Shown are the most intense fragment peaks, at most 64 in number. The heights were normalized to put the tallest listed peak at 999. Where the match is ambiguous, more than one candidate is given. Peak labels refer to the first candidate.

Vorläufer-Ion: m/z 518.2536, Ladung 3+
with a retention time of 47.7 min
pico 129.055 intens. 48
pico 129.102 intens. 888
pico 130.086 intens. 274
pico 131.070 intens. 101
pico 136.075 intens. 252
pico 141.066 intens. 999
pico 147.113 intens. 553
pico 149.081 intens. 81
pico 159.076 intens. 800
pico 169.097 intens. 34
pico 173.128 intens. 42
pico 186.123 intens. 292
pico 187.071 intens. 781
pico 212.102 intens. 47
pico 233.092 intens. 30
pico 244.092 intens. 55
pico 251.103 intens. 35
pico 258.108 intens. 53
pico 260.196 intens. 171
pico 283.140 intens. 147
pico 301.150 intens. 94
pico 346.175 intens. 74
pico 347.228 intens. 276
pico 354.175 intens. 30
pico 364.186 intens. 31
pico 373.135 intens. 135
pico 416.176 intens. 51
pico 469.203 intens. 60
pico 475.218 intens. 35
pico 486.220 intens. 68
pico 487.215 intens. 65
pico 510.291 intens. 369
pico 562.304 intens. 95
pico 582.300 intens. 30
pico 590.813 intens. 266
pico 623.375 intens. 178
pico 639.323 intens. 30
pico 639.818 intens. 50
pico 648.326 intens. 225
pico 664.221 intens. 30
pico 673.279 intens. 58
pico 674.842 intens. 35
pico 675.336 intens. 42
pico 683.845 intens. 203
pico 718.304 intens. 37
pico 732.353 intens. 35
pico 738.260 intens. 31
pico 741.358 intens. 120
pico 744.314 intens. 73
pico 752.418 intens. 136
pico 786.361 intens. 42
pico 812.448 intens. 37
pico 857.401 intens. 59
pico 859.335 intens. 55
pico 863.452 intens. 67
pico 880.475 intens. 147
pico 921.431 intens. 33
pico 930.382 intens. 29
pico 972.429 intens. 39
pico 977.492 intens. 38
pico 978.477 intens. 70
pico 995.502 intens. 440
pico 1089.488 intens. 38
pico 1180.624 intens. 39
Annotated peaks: y1 +K at 147.113, y2 +I at 260.196, y3 +S at 347.228, y4 +Y at 510.291, y5 +I at 623.375, y6 +E at 752.418, y7 +Q at 880.475, y8 +D at 995.502, y9++ +K at 562.304, y10 +G at 1180.624, y10++ at 590.813, y11++ +D at 648.326, y12++ +A at 683.845, y13++ +D at 741.358, b2 +AD at 187.071, b3 +A at 258.108, b4 +D at 373.135, b7 +GKD at 673.279, b9 +QE at 930.382, y1-H2O at 129.102, y1-NH3 at 130.086, y7-NH3 at 863.452, y8-H2O at 977.492, y8-NH3 at 978.477, y10-NH3++ at 582.300, y11-H2O++ at 639.323, y11-NH3++ at 639.818, y12-H2O++ at 674.842, y12-NH3++ at 675.336, y13-H2O++ at 732.353, a2 at 159.076, GK internal at 186.123, YS-H2O internal at 233.092, DQ internal at 244.092, YS internal at 251.103, DGK internal at 301.150, IYS-H2O internal at 346.175, IYS internal at 364.186, DGKD internal at 416.176, DQEI internal at 486.220, Imm-Y at 136.075
Assignment: ADADGKDQEIYSIK
Probability correct: 99%
Also possible: none
Mass error: -1.7 ppm
Share of listed intensity explained: 78%
Bonds covered: 13 of 13
Precursor neutral mass: 1551.739 Da

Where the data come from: Material from Marchantia polymorpha was analysed. Cleaved with trypsin. These are HCD spectra acquired on Orbitrap Exploris 480.